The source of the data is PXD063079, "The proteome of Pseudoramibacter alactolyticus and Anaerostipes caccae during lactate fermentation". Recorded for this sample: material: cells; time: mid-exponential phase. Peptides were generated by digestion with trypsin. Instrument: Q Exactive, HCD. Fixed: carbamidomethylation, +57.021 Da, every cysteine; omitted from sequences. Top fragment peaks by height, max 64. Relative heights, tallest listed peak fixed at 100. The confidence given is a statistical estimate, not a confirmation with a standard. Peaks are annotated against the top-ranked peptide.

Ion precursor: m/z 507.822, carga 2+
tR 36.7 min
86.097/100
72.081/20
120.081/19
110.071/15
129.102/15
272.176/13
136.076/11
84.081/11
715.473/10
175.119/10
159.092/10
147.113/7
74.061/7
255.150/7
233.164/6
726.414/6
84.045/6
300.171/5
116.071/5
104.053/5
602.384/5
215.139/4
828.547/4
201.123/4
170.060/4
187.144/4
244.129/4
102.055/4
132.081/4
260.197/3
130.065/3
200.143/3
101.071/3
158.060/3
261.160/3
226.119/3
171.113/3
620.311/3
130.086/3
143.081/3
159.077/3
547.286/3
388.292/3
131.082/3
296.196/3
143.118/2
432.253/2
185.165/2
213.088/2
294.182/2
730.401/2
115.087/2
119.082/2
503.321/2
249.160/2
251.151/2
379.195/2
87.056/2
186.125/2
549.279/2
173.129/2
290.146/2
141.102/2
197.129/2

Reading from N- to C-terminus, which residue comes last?
K, lysine.

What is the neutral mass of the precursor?
1013.629 Da = 2 × (m/z − 1.00728).

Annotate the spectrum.
y(1)+ = 147.113 | y(2)+ = 260.197 | y(3)+ = 388.292 | y(4)+ = 503.321 | y(5)+ = 602.384 | y(6)+ = 715.473 | b(2)+ = 300.171 | y(1)-H2O+ = 129.102 | y(1)-NH3+ = 130.086 | a(2)+ = 272.176 | internal DK = 244.129 | immonium V = 72.081 | immonium K-NH3 = 84.081 | immonium L/I = 86.097 | immonium W = 159.092

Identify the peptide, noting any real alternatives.
WLLVDKLK, confident

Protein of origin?
D-alanine--D-alanine ligase (ddl, B0MEK8, Anaerostipes caccae), residues 48 to 55.

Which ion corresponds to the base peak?
Peak at m/z 86.097, assigned immonium L/I: the immonium ion of leucine or isoleucine.